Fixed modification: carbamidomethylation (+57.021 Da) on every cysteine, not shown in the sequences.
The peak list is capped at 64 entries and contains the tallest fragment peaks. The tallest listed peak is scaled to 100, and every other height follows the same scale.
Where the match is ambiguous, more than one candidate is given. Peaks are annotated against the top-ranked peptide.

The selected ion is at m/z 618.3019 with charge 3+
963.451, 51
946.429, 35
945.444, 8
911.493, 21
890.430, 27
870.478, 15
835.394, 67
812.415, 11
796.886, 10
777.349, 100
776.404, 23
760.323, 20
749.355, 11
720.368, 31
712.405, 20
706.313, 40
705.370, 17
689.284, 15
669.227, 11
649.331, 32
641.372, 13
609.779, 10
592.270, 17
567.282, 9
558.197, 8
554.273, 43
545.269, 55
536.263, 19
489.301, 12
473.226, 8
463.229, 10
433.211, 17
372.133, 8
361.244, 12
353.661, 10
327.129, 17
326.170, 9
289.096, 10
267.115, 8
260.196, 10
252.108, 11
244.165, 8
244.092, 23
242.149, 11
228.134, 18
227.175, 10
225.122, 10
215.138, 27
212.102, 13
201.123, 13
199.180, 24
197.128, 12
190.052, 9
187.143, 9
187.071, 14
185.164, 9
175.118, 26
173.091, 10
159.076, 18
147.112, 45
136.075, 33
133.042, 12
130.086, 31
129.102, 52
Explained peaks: y1 +K at 147.112, y2 +I at 260.196, y3 +T at 361.244, y4 +Q at 489.301, y5 +C at 649.331, y6 +A at 720.368, y7 +D at 835.394, y8 +Q at 963.451, b4 at 463.229, b5 +E at 592.270, b6 +N at 706.313, b6++ at 353.661, b7 +A at 777.349, b8 +L at 890.430, y1-H2O at 129.102, y1-NH3 at 130.086, y8-H2O at 945.444, y8-NH3 at 946.429, y8-H2O++ at 473.226, b6-NH3 at 689.284, b7-NH3 at 760.323, a7 at 749.355, internal DA-CO at 159.076, internal DA at 187.071, internal TI-CO at 187.143, internal TI-H2O at 197.128, internal TI at 215.138, internal LQ at 242.149, internal EN at 244.092, internal CQ at 289.096, imm C(cam) at 133.042, imm Y at 136.075
Candidate peptides:
  KGNYENALQDACQTIK: 99%
Mods: only the fixed ones; Mass error: +2.9 ppm; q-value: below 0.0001; From protein: Stress-induced-phosphoprotein 1 (STIP1, A0A671U2K8); Location: 79-94; Protein's organism: Sparus aurata; Order taken from the database: K1-Y4

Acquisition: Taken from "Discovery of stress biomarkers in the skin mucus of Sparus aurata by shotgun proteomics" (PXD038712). Source organism: Sparus aurata. The protein sample was treated with trypsin for digestion. These spectra were measured on Q Exactive.